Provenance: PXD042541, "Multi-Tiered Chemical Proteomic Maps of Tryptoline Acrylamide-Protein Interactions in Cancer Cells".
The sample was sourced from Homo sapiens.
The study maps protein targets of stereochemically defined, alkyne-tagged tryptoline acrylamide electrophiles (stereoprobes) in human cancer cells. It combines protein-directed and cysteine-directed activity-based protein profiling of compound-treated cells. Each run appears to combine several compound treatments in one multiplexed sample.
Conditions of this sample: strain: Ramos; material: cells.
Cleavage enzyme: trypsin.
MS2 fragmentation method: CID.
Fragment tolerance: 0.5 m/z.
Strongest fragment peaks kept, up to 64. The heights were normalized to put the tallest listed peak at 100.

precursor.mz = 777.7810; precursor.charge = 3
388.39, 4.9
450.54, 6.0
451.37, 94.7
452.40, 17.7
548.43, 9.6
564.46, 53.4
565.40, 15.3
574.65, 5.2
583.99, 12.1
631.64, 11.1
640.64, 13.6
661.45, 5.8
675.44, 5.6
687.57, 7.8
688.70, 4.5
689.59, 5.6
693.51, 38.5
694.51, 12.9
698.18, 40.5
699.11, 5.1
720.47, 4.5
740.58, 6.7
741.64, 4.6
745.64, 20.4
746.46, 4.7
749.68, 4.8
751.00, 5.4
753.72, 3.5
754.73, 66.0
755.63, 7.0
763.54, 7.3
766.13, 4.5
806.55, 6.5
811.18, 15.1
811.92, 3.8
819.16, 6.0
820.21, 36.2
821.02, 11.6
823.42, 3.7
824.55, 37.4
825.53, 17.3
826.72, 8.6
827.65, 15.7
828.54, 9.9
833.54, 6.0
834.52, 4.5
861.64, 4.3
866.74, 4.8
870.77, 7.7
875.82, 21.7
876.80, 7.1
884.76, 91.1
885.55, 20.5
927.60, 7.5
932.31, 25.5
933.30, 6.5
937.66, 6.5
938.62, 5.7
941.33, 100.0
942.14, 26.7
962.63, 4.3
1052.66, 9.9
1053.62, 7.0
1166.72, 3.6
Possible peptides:
1. TADK(+304.21)IEGFLDIMEIK(+304.21) | 99%
Mods: a TMTpro tag on K4 and a TMTpro tag on K15 | Monoisotopic mass: 2330.3053 Da | Mass error: +6.8 ppm | Intensity explained: 72% | Organism: Homo sapiens | Precursor neutral mass: 2330.321 Da | Residues the ladder does not order: T1-K4, G7-F8
Peak identities:
941.33 b14++
451.37 y1
884.76 b13++
754.73 b11++
564.46 y2
698.18 b10++
693.51 y3
824.55 y4
820.21 b12++
932.31 b14-H2O++
745.64 b11-H2O++
452.40 y1 isotope
825.53 y4 isotope
565.40 y2 isotope
811.18 b12-H2O++
640.64 b9++
694.51 y3 isotope
631.64 b9-H2O++
1052.66 y6
1053.62 y6 isotope
937.66 y5
833.54 b5
675.44 y3-H2O
720.47 b4
962.63 b6
1166.72 b8